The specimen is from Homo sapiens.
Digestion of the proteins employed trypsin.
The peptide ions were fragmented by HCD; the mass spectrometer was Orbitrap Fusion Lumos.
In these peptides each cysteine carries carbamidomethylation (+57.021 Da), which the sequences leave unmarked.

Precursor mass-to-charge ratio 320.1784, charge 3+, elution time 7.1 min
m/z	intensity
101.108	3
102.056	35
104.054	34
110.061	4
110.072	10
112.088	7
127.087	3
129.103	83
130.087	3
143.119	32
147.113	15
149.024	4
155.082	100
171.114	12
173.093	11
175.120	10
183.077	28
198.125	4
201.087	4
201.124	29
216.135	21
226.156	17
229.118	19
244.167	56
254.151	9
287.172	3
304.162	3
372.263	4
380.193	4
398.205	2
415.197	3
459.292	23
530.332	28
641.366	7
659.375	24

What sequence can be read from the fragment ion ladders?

Precursor at m/z 320.1784 and 3+, hence neutral mass 957.513 Da.

y-ion series, C-terminus onward, starting at 19.018 (water plus a proton):
y1 147.113: +128.095 = K
y2 244.167: +97.054 = P
y3 372.263: +128.096 = K
y4 459.292: +87.029 = S
y5 530.332: +71.040 = A
y6 659.375: +129.043 = E
Delta mass, final y ion to intact peptide (MH+): 299.15 = maybe L/I + W; order not shown

What the steps support is <gap 299.15>EASKPK; they leave the rest open.

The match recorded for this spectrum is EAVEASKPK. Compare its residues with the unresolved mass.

299.15 = EAV (calculated 299.148)
Calculated mass 957.513 Da; observed 957.513 Da.

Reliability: very high
Peak labels:
- y1-H2O+, 129.10
- y2+, 244.17
- a1+, 102.06
- b2-H2O+, 183.08
- y5+, 530.33
- y6+, 659.38
- y4+, 459.29
- y2-H2O+, 226.16
- y1+, 147.11
- a2+, 173.09
- y6-H2O+, 641.37
- y3+, 372.26
- b2+, 201.09
- y1-NH3+, 130.09
- internal ASK, 287.17
- immonium K, 101.11